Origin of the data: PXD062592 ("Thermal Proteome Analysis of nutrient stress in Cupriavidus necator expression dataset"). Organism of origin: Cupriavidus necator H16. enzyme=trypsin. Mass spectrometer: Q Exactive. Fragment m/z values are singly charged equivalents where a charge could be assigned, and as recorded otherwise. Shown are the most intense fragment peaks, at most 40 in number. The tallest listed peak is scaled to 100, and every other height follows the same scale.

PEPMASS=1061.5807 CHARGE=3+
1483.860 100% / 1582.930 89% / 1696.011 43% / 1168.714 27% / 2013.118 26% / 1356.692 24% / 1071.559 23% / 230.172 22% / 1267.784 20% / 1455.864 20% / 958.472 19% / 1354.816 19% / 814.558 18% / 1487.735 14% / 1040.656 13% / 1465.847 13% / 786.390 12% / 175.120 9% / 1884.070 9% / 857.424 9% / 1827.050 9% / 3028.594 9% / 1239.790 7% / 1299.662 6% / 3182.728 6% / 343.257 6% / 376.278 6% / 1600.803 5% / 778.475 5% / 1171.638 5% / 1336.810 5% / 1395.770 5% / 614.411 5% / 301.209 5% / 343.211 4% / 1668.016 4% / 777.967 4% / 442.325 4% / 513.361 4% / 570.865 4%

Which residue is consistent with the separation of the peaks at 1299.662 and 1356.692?
gap=57.030; residue=glycine (G); residue mass=57.021

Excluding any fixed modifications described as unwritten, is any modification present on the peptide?
Yes, report a TMT 6/10/11-plex tag on the N-terminus, a TMT 6/10/11-plex tag on K4 and deamidation on Q15.

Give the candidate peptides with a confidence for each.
{"[+229.1629]-AGVK[+229.1629]PEQVSEVIMGQ[+0.9840]VLTAGSGQNPAR": "98%"}

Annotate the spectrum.
175.120 y1 | 230.172 cleaved tag | 301.209 b1 | 343.211 y3 | 786.390 y8 | 814.558 b4 | 857.424 y9 | 958.472 y10 | 1040.656 b6 | 1071.559 y11 | 1168.714 b7 | 1239.790 a8 | 1267.784 b8 | 1299.662 y13 | 1336.810 b9-18 | 1354.816 b9 | 1356.692 y14 | 1455.864 a10 | 1465.847 b10-18 | 1483.860 b10 | 1487.735 y15 | 1582.930 b11 | 1668.016 a12 | 1696.011 b12 | 1827.050 b13 | 1884.070 b14 | 2013.118 b15 | 3182.728 prec

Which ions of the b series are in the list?
b1, b4, b6, b7, b8, b9, b10, b11, b12, b13, b14 and b15.